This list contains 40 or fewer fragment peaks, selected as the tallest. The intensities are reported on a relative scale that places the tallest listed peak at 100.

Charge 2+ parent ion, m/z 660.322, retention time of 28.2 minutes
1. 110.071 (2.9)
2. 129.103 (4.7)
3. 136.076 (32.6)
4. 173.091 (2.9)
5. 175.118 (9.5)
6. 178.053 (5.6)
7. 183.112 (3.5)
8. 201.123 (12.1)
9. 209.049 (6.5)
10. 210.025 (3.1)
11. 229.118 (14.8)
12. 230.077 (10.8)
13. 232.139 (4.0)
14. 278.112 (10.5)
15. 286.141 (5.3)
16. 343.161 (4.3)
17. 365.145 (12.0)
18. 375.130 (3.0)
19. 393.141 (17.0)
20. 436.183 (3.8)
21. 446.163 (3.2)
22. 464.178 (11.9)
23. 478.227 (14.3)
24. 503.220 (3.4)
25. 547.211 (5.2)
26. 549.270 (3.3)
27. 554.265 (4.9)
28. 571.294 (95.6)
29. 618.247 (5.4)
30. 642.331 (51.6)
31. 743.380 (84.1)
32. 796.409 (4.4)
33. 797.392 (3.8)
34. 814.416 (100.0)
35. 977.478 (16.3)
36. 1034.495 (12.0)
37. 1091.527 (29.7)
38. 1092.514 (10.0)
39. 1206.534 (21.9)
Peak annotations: 175.118 -> y1 +R; 232.139 -> y2 +G; 571.294 -> y6; 642.331 -> y7 +A; 743.380 -> y8 +T; 814.416 -> y9 +A; 977.478 -> y10 +Y; 1034.495 -> y11 +G; 1091.527 -> y12 +G; 229.118 -> b2 +ID; 286.141 -> b3 +G; 343.161 -> b4 +G; 554.265 -> y6-17; 796.409 -> y9-18; 797.392 -> y9-17; 201.123 -> a2; 173.091 -> int. AT; 230.077 -> int. DGG; 278.112 -> int. GGY; 393.141 -> int. DGGY; 136.076 -> imm Y
Best candidate: IDGGYATAPNGAGR
ID confidence: 99%
Monoisotopic mass: 1318.6266 Da | Bonds covered: 9 of 13 | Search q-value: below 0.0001 | Residues whose order the peaks leave open: I1-D2, P9-A12

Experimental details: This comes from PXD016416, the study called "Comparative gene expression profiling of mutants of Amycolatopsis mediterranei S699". Taxonomy: Amycolatopsis mediterranei S699. Proteome profiling compares wild type Amycolatopsis mediterranei S699 with the mutant DCO#34, which produces 24-desmethylrifamycin B, at 42 h and 96 h of growth to study how rifamycin and its analog are made. A strain that does not produce the analog serves as negative control. Protease used: trypsin. The instrument was Q Exactive.